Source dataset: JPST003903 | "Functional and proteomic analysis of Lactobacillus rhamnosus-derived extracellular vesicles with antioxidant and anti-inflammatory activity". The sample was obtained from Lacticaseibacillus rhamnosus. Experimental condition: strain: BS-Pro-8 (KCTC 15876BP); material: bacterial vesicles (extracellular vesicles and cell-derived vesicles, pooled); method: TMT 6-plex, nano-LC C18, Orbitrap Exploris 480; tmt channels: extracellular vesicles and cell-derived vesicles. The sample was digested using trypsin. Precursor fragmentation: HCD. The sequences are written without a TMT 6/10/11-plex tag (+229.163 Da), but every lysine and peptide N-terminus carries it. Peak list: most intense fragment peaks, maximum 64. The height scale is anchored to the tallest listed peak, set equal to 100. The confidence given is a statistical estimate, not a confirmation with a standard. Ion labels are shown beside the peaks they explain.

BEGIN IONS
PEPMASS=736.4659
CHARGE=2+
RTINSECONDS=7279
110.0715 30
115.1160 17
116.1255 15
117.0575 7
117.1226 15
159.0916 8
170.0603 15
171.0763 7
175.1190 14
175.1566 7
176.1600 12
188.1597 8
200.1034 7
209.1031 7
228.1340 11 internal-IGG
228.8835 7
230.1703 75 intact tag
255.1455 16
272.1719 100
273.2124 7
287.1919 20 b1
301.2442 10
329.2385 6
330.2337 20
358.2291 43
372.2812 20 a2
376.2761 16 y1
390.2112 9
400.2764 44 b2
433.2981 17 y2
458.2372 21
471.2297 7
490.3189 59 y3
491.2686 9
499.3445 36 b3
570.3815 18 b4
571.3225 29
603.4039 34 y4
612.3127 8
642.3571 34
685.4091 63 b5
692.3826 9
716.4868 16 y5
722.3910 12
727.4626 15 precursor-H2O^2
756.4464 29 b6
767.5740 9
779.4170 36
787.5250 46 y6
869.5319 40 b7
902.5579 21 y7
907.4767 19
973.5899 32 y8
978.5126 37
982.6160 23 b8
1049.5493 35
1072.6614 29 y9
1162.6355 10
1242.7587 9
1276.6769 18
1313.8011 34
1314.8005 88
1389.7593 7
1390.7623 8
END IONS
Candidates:
1. GIVADALIGGK (0.99)
PTMs: only the fixed ones
Calculated monoisotopic mass: 1470.9176 Da
Share of listed intensity explained: 44%
Protein match: EpsG family protein (CYJ91_08890, A0A0J6V1Z0)
Organism: Lacticaseibacillus rhamnosus
Residues the ladder does not order: none